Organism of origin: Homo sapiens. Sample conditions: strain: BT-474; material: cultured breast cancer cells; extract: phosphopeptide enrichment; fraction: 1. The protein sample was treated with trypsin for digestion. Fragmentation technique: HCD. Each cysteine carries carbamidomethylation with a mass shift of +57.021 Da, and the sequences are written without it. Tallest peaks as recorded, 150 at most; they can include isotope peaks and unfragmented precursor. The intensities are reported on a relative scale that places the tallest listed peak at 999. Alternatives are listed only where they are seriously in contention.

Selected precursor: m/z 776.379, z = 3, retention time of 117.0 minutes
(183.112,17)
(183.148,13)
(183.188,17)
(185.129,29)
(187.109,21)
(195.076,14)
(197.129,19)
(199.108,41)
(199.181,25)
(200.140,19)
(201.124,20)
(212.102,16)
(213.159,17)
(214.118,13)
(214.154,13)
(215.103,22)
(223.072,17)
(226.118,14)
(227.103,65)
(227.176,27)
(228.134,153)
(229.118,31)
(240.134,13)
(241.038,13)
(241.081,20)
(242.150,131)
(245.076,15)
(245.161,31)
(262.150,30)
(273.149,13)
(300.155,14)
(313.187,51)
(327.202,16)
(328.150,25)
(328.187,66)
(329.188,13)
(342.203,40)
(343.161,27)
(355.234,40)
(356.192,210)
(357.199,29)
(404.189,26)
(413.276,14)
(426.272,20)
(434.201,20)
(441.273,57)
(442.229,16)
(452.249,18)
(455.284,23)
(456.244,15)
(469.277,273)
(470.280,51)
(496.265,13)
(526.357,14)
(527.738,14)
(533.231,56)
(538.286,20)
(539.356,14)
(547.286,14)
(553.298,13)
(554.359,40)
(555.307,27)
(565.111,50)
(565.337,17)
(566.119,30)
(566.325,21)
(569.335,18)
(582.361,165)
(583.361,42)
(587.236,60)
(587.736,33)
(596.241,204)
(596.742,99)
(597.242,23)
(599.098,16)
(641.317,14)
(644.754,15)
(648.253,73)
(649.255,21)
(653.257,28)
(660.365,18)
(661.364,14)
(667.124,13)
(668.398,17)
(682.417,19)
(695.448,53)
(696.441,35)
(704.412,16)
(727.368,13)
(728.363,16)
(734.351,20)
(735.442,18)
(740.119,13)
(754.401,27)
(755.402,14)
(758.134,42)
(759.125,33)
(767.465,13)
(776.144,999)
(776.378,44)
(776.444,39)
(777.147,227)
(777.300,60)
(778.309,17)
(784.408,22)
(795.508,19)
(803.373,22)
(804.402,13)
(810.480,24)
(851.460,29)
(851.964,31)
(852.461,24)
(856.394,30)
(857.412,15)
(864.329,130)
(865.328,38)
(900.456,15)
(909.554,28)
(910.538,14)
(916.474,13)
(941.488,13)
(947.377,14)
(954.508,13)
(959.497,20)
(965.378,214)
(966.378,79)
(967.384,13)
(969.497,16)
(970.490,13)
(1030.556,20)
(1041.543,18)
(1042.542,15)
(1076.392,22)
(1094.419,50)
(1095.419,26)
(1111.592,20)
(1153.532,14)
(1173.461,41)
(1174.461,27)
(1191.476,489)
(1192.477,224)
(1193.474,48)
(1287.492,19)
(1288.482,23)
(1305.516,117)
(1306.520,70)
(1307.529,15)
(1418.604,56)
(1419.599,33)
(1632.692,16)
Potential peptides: {"[+43.0058]-ALQLILDVLNPETSEDENDR": "90%"}
PTMs: carbamylation on the N-terminus
Chemical formula: C97H159N27O39
Bond coverage: 15 of 19
Stretches of unproven order: A1-L2, S14-E15, N18-R20
Fragment ions:
ion	m/z
y3	404.189
y4	533.231
y5	648.253
y7	864.329
y8	965.378
y9	1094.419
y10	1191.476
y10++	596.241
y11	1305.516
y11++	653.257
y12	1418.604
y14	1632.692
b2	228.134
b3	356.192
b4	469.277
b5	582.361
b6	695.448
b7	810.480
y8-H2O	947.377
y10-H2O	1173.461
y10-H2O++	587.236
y11-H2O	1287.492
y11-NH3	1288.482
y11-NH3++	644.754
b4-NH3	452.249
b5-NH3	565.337
a2	200.140
precursor+++	776.378
internal DV-CO	187.109
internal PE-CO	199.108
internal LI-CO	199.181
internal LD-CO	201.124
internal NP	212.102
internal VL	213.159
internal LQ-CO	214.154
internal DV	215.103
internal PE	227.103
internal LI	227.176
internal LD	229.118
internal LQ	242.150
internal ED	245.076
internal VLN	327.202
internal PET	328.150
internal LDV	328.187
internal ILD	342.203
internal LQL	355.234
internal ILDV	441.273
internal DVLN	442.229
internal LILD	455.284
internal LDV M+1	329.188
b3 M+1	357.199
b4 M+1	470.280
b5 M+1	583.361
y10-H2O++ M+1	587.736
y10++ M+1	596.742
y10++ M+2	597.242
y5 M+1	649.255
y7 M+1	865.328
y8 M+1	966.378
y8 M+2	967.384
y9 M+1	1095.419
y10-H2O M+1	1174.461
y10 M+1	1192.477
y10 M+2	1193.474
y11 M+1	1306.520
y11 M+2	1307.529
y12 M+1	1419.599